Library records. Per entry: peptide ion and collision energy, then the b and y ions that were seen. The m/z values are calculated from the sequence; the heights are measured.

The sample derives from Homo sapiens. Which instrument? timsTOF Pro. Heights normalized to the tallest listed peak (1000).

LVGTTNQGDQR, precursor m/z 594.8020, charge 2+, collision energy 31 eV
[303.178,493] "y2", [371.229,559] "b4", [418.204,625] "y3", [475.226,360] "y4", [586.320,346] "b6",
[603.284,228] "y5", [717.327,81] "y6", [818.375,140] "y7", [919.423,625] "y8", [976.444,1000] "y9",
[1075.513,463] "y10"

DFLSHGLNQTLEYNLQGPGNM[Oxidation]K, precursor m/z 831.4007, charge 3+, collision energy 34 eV
[376.187,640] "b3", [408.191,338] "y3", [430.718,899] "y8 2+", [442.717,813] "b8 2+", [463.219,446] "b4",
[557.270,669] "b10 2+", [562.265,719] "y5", [569.271,72] "y10 2+", [600.278,410] "b5", [613.812,554] "b11 2+",
[619.287,856] "y6", [633.793,1000] "y11 2+", [657.299,439] "b6", [678.333,892] "b12 2+", [747.345,324] "y7",
[759.865,849] "b13 2+", [770.383,79] "b7", [804.888,928] "y14 2+", [816.886,381] "b14 2+", [860.429,460] "y8",
[873.428,942] "b15 2+", [884.426,475] "b8", [937.458,705] "b16 2+", [965.968,468] "b17 2+", [974.472,986] "y9",
[1012.485,273] "b9", [1014.495,252] "b18 2+", [1100.027,525] "b20 2+", [1113.532,338] "b10", [1115.550,439] "y20 2+",
[1137.536,432] "y10", [1173.545,410] "b21 2+", [1226.616,503] "b11", [1266.578,273] "y11", [1355.659,79] "b12"

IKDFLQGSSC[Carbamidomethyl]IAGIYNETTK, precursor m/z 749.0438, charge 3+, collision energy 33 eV
[349.208,690] "y3", [434.724,920] "y7 2+", [478.251,699] "y4", [498.753,894] "y9 2+", [504.282,496] "b4",
[568.774,717] "b10 2+", [592.294,956] "y5", [625.316,858] "b11 2+", [660.834,823] "b12 2+", [689.345,726] "b13 2+",
[745.424,212] "b6", [745.887,841] "b14 2+", [755.357,814] "y6", [868.441,301] "y7", [889.478,566] "b8",
[925.463,354] "y8", [976.510,80] "b9", [996.500,1000] "y9", [1109.584,487] "y10", [1136.541,425] "b10",
[1320.662,80] "b12"

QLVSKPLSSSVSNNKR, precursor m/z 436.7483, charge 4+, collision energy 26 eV
[309.670,490] "y5 2+", [359.204,1000] "y6 2+", [417.257,340] "y3", [446.236,417] "y8 2+", [489.752,567] "y9 2+",
[531.300,278] "y4", [546.294,340] "y10 2+", [594.820,417] "y11 2+", [618.332,629] "y5", [653.398,660] "b6",
[717.400,320] "y6", [804.432,186] "y7", [891.464,294] "y8", [978.496,335] "y9"